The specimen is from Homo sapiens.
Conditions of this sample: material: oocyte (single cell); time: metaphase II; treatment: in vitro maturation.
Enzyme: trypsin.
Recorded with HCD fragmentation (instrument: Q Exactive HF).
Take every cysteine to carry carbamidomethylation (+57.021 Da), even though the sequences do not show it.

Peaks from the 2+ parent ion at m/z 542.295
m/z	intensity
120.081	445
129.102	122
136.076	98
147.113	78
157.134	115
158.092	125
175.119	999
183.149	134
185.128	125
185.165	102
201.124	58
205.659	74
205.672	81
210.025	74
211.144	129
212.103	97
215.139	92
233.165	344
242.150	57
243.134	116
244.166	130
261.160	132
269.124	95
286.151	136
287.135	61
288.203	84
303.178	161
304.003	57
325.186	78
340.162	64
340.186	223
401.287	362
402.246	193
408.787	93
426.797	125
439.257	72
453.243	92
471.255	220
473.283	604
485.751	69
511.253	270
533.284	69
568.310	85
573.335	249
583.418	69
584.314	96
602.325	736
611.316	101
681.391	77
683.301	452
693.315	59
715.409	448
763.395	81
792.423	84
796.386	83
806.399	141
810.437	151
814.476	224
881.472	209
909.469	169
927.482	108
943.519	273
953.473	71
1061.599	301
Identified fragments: y1 = 175.119; y2 = 288.203; y3 = 401.287; y5 = 573.335; y8(2+) = 485.751; b2 = 261.160; b4 = 511.253; b6 = 683.301; b7 = 796.386; b8 = 909.469; y1-NH3 = 158.092; y6-NH3 = 693.315; y7-NH3 = 806.399; y8-NH3 = 953.473; a2 = 233.165; a8 = 881.472; parent-H2O(2+) = 533.284; immonium F = 120.081
Top hit: LFLDGDILR and a sodium ion in place of a proton (+21.982 Da), position not fixed by the fragments
ID confidence: probable
Measured neutral mass: 1082.575 Da